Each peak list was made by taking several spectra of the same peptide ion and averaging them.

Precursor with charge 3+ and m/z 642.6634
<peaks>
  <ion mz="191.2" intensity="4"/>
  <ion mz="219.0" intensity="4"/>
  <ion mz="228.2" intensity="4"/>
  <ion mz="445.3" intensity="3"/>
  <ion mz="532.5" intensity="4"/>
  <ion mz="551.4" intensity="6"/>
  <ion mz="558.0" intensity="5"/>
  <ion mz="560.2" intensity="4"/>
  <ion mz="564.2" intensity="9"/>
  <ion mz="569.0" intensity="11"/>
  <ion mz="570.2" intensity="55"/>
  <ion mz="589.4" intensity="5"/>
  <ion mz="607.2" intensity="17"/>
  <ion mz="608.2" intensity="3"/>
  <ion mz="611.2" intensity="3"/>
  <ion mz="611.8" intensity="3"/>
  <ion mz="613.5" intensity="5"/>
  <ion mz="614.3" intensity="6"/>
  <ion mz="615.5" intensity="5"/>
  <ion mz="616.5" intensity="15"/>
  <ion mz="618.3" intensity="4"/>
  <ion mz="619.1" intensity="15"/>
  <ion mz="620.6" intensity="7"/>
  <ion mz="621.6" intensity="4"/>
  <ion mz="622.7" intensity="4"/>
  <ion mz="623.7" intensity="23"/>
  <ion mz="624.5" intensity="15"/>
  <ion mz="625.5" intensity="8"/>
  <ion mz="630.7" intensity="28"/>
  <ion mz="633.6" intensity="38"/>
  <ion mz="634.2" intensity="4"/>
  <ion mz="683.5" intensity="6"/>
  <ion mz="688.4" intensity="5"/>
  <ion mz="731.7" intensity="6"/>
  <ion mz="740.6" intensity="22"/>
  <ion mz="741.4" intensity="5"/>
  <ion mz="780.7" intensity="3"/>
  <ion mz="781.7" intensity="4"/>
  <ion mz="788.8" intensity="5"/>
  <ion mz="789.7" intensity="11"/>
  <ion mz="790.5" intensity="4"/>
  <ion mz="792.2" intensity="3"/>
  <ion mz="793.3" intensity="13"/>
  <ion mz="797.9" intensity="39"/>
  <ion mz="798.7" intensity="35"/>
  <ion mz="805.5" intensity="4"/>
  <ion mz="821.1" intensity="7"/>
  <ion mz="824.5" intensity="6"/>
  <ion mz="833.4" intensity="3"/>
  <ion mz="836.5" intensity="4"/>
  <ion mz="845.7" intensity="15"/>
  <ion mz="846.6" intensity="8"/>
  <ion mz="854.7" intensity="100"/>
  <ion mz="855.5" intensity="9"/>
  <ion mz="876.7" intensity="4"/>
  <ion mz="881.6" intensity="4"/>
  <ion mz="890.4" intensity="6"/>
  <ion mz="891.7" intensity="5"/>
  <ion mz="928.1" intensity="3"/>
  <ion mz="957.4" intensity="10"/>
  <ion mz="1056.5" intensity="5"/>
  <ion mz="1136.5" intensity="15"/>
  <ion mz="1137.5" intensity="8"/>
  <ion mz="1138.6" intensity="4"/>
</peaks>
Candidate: AFLDNTKPYSTHYGAIK
Match confidence: 99%
Modifications: none
Monoisotopic mass: 1924.9683 Da
Cleavages seen: 8 of 16
Species: Schizosaccharomyces pombe
Order not shown by the fragments: T6-K7, P8-H12, Y13-I16
Interpreted peaks: 191.2 (a2+); 219.0 (b2+); 551.4 (y5+); 569.0 (y10++); 570.2 (y15+++); 619.1 (y16+++); 623.7 (y11-H2O++); 683.5 (y12++); 740.6 (y13++); 797.9 (y14++); 845.7 (y15-H2O++ or y15-NH3++); 854.7 (y15++); 890.4 (b16++); 928.1 (y16++); 1136.5 (y10+)

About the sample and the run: Taxon: Schizosaccharomyces pombe. The experiment used CID for fragmentation. The fragment scans are low resolution (about ±0.5 m/z).